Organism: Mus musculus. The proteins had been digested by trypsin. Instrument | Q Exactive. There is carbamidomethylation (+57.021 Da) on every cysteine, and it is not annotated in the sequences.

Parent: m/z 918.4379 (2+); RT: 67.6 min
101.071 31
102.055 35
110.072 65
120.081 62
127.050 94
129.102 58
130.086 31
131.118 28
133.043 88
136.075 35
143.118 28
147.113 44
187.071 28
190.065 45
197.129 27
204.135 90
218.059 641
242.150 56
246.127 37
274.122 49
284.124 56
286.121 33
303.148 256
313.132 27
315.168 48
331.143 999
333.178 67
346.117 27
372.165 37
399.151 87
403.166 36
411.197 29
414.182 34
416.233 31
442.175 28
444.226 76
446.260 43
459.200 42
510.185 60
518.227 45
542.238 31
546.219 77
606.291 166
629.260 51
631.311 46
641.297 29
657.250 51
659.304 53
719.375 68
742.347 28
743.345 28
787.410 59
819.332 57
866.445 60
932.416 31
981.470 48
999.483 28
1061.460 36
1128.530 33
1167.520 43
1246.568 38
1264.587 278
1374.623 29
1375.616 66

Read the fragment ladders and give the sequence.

Since the precursor at m/z 918.4379 has charge 2+, its neutral mass is 1834.861 Da.

For the y series, read from the C-terminus and start from water plus a proton (19.018):
y1 147.113: +128.095 = K
y2 204.135: +57.022 = G
y3 333.178: +129.043 = E
y4 446.260: +113.082 = L/I
y5 606.291: +160.031 = C(+57.02)
y6 719.375: +113.084 = L/I
y7 866.445: +147.070 = F
y8 981.470: +115.025 = D
y? 1264.587: +283.117 = perhaps P + W (order unknown)
Intact peptide (MH+) less the final y ion: 571.28 = an unread stretch

b series (read from the N-terminus; start 1.007, a proton):
b2 218.059: +217.052 = perhaps C(+57.02) + G (order unknown)
b3 331.143: +113.084 = L/I
b4 444.226: +113.083 = L/I

Given the precursor mass, the b ion at 444.226 and the y ion at 1264.587 break bonds that are 128.06 apart: Q

So far the sequence reads [gap 217.052]LLQ[gap 283.117]DFLCLEGK, with masses in place of the unread parts. L stands for leucine or isoleucine, which have the same mass.

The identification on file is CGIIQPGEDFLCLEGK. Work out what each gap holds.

C[+57.0215]G weighs 217.052, for the gap of 217.052.
PGE weighs 283.117, for the gap of 283.117.
Total: 1834.859 Da calculated, 1834.861 Da from the precursor.

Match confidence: secure, 99%
Assignments:
y1 147.113
y2 204.135
y3 333.178
y4 446.260
y5 606.291
y6 719.375
y7 866.445
y8 981.470
y11 1264.587
b2 218.059
b3 331.143
b4 444.226
y1-H2O 129.102
y1-NH3 130.086
y3-H2O 315.168
y11-H2O 1246.568
y12-H2O 1374.623
y12-NH3 1375.616
b3-H2O 313.132
a1 133.043
a2 190.065
a3 303.148
a4 416.233
internal GE 187.071
internal IQ 242.150
internal LC-CO 246.127
internal LC 274.122
internal PGE 284.124
internal PGED 399.151
internal CLE 403.166
internal PGEDF 546.219
internal PGEDFL 659.304
Imm-Q 101.071
Imm-E 102.055
Imm-F 120.081